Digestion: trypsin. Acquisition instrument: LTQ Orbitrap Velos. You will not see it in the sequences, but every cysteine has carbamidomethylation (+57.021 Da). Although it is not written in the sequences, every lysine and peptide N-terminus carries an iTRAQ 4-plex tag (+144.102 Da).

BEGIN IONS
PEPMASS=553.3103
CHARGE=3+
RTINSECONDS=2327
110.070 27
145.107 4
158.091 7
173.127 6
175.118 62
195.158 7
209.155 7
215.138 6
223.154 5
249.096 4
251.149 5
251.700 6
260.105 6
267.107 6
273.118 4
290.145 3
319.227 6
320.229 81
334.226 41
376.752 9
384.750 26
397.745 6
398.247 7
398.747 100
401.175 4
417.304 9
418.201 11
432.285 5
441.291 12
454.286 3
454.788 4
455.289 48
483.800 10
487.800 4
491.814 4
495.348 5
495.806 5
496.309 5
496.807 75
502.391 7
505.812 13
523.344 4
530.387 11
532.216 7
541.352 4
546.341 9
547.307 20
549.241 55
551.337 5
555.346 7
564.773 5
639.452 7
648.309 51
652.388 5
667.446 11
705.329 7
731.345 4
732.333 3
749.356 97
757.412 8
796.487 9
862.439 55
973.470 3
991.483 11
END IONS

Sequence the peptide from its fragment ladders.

The neutral mass is 1656.909 Da for the 3+ precursor at m/z 553.3103.

Stepping through the y ions from the C-terminus, beginning from water plus a proton (19.018):
y1 175.118: +156.100 = R
y2 290.145: +115.027 = D
y3 418.201: +128.056 = Q
y4 549.241: +131.040 = M
y5 648.309: +99.068 = V
y6 749.356: +101.047 = T
y7 862.439: +113.083 = L/I
y8 991.483: +129.044 = E
Between the last y ion and the whole peptide (MH+): 666.43 = a stretch that the mass alone does not identify

Start at 1.007 (a proton) and follow the b series from the N-terminus:
b1 417.304: +416.297 = K(+144.10) with the terminal +144.10
b2 530.387: +113.083 = L/I
b3 667.446: +137.059 = H
b4 796.487: +129.041 = E

Peptide matched to the spectrum: KLHELTVMQDR, computed mass 1656.922 Da. The steps do not tell L from I, so the letters chosen there are not shown by the ladders.

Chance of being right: 99%
Assignments: immonium H = 110.070, tag ion = 145.107, y1-NH3 = 158.091, y1 = 175.118, b1++ = 209.155, int. LT = 215.138, int. LH-CO = 223.154, int. HE-H2O = 249.096, int. LH = 251.149, int. MQ = 260.105, int. HE = 267.107, y2-NH3 = 273.118, y2 = 290.145, b3++ = 334.226, b4++ = 398.747, y3-NH3 = 401.175, b1 = 417.304, y3 = 418.201, b5++ = 455.289, b6-H2O++ = 496.807, a2 = 502.391, b6++ = 505.812, b2 = 530.387, y4-NH3 = 532.216, b7-H2O++ = 546.341, parent-H2O+++ = 547.307, y4 = 549.241, b7++ = 555.346, y9++ = 564.773, a3 = 639.452, y5 = 648.309, b3 = 667.446, y6-H2O = 731.345, y6-NH3 = 732.333, y6 = 749.356, b4 = 796.487, y7 = 862.439, y8-H2O = 973.470, y8 = 991.483